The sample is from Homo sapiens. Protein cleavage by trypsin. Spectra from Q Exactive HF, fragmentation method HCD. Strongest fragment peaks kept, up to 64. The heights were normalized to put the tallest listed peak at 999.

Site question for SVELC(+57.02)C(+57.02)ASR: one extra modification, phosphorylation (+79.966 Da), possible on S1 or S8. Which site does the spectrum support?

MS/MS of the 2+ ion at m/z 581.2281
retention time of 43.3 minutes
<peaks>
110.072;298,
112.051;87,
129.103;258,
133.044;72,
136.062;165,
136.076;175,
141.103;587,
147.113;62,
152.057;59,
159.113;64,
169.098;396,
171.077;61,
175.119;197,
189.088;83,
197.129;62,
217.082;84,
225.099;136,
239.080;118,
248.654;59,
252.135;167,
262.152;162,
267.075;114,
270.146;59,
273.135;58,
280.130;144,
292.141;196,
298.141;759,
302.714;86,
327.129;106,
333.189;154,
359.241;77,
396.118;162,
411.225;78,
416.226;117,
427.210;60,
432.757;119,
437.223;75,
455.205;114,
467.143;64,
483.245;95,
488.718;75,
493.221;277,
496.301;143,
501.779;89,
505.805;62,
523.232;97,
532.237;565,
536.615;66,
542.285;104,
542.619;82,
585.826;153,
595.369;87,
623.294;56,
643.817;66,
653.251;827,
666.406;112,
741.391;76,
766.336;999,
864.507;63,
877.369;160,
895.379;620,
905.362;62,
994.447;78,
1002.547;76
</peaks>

Position of the modification: S1. Written out: S(+79.97)VELC(+57.02)C(+57.02)ASR. Take y5 at 653.251, y6 at 766.336 and y7 at 895.379: this evidence fits S1 and not S8.

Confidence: 0.99
Peak labels: 175.119 y1, 262.152 y2, 333.189 y3, 493.221 y4, 653.251 y5, 327.129 y5^2+, 766.336 y6, 895.379 y7, 994.447 y8, 267.075 b2, 396.118 b3, 877.369 y7-H2O, 488.718 y8-H2O^2+, 169.098 b2-H3PO4, 298.141 b3-H3PO4, 411.225 b4-H3PO4, 239.080 a2, 532.237 prec-H3PO4^2+, 133.044 imm C(cam)